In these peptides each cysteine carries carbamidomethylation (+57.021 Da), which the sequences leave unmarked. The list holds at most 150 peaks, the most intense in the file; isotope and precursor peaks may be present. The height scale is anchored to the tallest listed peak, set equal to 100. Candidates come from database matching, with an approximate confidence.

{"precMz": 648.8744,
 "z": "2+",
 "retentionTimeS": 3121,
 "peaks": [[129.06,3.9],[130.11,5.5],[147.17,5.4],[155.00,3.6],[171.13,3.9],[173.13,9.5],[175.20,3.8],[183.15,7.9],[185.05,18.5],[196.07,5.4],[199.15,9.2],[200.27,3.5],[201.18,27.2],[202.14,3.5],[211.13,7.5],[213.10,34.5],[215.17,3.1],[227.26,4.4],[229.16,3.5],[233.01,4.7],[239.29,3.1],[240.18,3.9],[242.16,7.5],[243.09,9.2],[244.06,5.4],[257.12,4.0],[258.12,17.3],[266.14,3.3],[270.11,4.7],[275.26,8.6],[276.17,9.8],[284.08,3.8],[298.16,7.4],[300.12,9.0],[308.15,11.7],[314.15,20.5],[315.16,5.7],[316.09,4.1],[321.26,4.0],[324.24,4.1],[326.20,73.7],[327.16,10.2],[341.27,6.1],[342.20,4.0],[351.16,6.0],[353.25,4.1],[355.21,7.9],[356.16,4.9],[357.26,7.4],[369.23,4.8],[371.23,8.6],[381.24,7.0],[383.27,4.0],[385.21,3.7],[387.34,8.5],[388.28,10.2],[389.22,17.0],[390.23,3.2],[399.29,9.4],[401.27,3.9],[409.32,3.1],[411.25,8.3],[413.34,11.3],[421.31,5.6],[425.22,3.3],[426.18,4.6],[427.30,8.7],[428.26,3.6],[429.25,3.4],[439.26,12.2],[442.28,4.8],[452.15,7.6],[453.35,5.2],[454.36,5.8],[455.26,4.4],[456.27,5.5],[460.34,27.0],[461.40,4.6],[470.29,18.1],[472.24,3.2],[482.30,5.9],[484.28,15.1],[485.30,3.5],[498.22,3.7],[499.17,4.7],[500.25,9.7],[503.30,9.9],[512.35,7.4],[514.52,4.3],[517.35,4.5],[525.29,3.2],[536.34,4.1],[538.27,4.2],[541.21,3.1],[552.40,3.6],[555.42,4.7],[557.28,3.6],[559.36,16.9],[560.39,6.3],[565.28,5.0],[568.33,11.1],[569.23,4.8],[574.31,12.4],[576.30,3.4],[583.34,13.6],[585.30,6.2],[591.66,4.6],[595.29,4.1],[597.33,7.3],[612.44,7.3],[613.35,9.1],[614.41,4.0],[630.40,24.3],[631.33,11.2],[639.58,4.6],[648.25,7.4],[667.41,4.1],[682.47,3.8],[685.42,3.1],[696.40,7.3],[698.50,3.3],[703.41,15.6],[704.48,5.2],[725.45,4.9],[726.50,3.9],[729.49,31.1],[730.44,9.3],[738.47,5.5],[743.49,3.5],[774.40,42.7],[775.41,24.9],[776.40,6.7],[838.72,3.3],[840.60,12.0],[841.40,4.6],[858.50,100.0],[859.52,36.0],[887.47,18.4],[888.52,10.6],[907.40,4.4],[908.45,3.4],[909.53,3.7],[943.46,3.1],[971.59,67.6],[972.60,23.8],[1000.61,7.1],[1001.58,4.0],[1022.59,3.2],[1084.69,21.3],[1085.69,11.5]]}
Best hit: DPLIEVAVALEK
Est. probability: 0.99
Modifications: none
Elemental formula: C59H101N13O19
Calculated monoisotopic mass: 1295.7337 Da
Mass error: +0.4 ppm
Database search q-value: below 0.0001
Peaks accounted for:
  858.50 y8
  326.20 b3
  971.59 y9
  859.52 y8 isotope
  213.10 b2
  729.49 y7
  460.34 y4
  630.40 y6
  972.60 y9 isotope
  1084.69 y10
  185.05 a2
  258.12 y2-H2O
  389.22 y3
  559.36 y5
  439.26 b4
  308.15 b3-H2O
  1085.69 y10 isotope
  631.33 y6 isotope
  568.33 b5
  276.17 y2
  730.44 y7 isotope
  613.35 y6-NH3
  371.23 y3-H2O
  411.25 a4
  298.16 a3
  612.44 y6-H2O
  560.39 y5 isotope
  421.31 b4-H2O
  130.11 y1-NH3
  738.47 b7
  147.17 y1
  569.23 b5 isotope
  442.28 y4-H2O
  461.40 y4 isotope
  667.41 b6
  614.41 y6-NH3 isotope
  390.23 y3 isotope

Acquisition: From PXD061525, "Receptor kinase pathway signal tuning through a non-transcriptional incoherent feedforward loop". Sample origin: Arabidopsis thaliana. The study asks how CLE45 peptide signalling through the receptor kinase BAM3 regulates its downstream effector MAKR5 in Arabidopsis vascular development. MAKR5-GFP was immunoprecipitated from wild-type or bam3-2 backgrounds after mock or CLE45 treatment in three experiments (roots, seedlings, VISUAL-assay cotyledons). Interactors and MAKR5 phosphorylation were analysed by LC-MS/MS. Sample details: treatment: CLE45 peptide; material: roots; dose: 20 nM; time: 3 h treatment; extract: anti-GFP immunoprecipitate, gel lane 15-250 kDa. Digest: trypsin. Spectra were acquired on Orbitrap Fusion. The fragment scans are low resolution (about ±0.5 m/z).